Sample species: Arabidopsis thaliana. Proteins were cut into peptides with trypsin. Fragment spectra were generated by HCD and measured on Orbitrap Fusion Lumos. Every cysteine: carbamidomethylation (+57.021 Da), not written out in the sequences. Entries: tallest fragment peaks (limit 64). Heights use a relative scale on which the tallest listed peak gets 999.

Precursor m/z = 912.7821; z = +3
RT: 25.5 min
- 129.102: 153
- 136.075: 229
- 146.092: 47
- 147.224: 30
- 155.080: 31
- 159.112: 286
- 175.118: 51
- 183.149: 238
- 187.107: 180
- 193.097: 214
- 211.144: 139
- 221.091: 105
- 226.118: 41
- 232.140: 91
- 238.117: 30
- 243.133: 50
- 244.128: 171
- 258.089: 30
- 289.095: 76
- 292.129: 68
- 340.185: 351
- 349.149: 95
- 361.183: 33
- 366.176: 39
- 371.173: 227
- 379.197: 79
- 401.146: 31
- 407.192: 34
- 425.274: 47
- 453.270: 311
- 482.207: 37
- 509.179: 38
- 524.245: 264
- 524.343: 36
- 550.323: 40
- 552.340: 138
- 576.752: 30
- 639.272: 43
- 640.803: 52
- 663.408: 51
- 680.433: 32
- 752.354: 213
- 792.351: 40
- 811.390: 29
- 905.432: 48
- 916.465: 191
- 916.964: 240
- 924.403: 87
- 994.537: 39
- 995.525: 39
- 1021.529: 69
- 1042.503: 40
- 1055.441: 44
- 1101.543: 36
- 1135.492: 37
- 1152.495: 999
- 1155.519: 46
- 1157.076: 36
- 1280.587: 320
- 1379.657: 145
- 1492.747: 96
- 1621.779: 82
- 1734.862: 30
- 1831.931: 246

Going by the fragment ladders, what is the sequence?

The neutral mass calculated from the precursor m/z 912.7821 and charge 3+ is 2735.324 Da.

Beginning at water plus a proton (19.018), read the y ions from the C-terminus:
y1 175.118: +156.100 = R
y2 232.140: +57.022 = G
y3 361.183: +129.043 = E
y4 524.245: +163.062 = Y
y5 639.272: +115.027 = D
y6 752.354: +113.082 = L/I
y8 924.403: +172.049 = a gap, perhaps D + G
y9 1055.441: +131.038 = M
y10 1152.495: +97.054 = P
y11 1280.587: +128.092 = K
y12 1379.657: +99.070 = V
y13 1492.747: +113.090 = L/I
y14 1621.779: +129.032 = E
y15 1734.862: +113.083 = L/I
y16 1831.931: +97.069 = P
Step from the last y ion to MH+: 904.40 = an unassigned stretch

b series, N-terminal end first, starting from the mass of a proton (1.007):
b2 187.107: +186.100 = a gap, perhaps S + V
b3 244.128: +57.021 = G
b4 407.192: +163.064 = Y

Between the cleavages of b 407.192 and y 1831.931, by the precursor mass: 498.22 = an unassigned stretch

Partial sequence: [186.100 Da]GY[498.22 Da]PLELVKPM[172.049 Da]LDYEGR. L is written for L/I.

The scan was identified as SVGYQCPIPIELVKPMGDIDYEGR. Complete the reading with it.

186.100: SV, 186.100 by calculation
498.22: QC[Carbamidomethyl]PI, 498.226 by calculation
172.049: GD, 172.048 by calculation
Its calculated mass is 2735.330 Da, and the precursor gives 2735.324.

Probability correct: 0.99
Peak assignments: 1152.495 y10, 340.185 internal-PIE, 1280.587 y11, 453.270 internal-IPIE, 159.112 a2, 524.245 y4, 1831.931 y16, 916.964 y16²⁺+i, 183.149 internal-PI-CO, 136.075 immonium Y, 371.173 internal-CPI, 193.097 internal-GY-CO, 752.354 y6, 916.465 y16²⁺, 187.107 b2, 244.128 b3, 1379.657 y12, 211.144 internal-PI, 552.340 internal-PIELV, 221.091 internal-GY, 1492.747 y13, 349.149 internal-GYQ, 232.140 y2, 924.403 y8, 1621.779 y14, 379.197 a4, 289.095 internal-QC, 1021.529 y18²⁺, 292.129 internal-YQ, 640.803 y11²⁺, 663.408 internal-PIPIEL, 175.118 y1, 243.133 internal-IE, 1055.441 y9, 639.272 y5, 226.118 b3-H2O, 550.323 internal-PIPIE, 509.179 internal-GYQC, 1157.076 y20-NH3²⁺, 1101.543 y19²⁺, 407.192 b4, 361.183 y3, 680.433 internal-PIELVK, 401.146 internal-PMGD, 1734.862 y15, 258.089 internal-CP, 576.752 y10²⁺, 811.390 y14²⁺